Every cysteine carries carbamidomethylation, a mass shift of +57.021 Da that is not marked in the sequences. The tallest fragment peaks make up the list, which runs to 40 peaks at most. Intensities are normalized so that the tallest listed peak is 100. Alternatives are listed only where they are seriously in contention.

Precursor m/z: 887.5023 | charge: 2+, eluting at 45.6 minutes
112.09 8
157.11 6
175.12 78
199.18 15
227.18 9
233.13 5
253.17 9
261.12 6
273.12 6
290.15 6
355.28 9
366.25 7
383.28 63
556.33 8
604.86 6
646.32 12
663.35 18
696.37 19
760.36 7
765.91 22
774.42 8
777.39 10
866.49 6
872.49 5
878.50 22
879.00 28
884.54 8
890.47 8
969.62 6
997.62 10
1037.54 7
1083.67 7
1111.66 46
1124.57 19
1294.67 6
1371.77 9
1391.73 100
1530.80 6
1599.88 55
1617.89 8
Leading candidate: ILRPGISFLNPYIDR - firm, 99%
Formula: C83H132N22O21; Calculated monoisotopic mass: 1772.9937 Da; Share of listed intensity explained: 96%; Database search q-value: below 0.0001; Neutral mass: 1772.990 Da; Order not fixed by the main ion series: G5-I6
Peak assignments:
175.12: y1 +R
290.15: y2 +D
663.35: y5 +PYI
777.39: y6 +N
890.47: y7 +L
1037.54: y8 +F
1124.57: y9 +S
1294.67: y11 +GI
1391.73: y12 +P
696.37: y12^2
774.42: y13^2 +R
227.18: b2 +IL
383.28: b3 +R
884.54: b8
997.62: b9 +L
1111.66: b10 +N
556.33: b10^2
604.86: b11^2 +P
1371.77: b12 +Y
1599.88: b14 +ID
157.11: y1-H2O
273.12: y2-NH3
646.32: y5-NH3
760.36: y6-NH3
1530.80: y13-NH3
765.91: y13-NH3^2
366.25: b3-NH3
199.18: a2
355.28: a3
969.62: a9
1083.67: a10
878.50: prec-H2O^2
879.00: prec-NH3^2
233.13: int(PY-CO)
261.12: int(PY)
112.09: immonium R-NH3

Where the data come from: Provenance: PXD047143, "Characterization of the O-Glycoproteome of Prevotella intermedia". Organism(s): Prevotella intermedia ATCC 25611 = DSM 20706. The sample: strain: ATCC 25611. Digestion was done with trypsin. These spectra were measured on Orbitrap Fusion Lumos.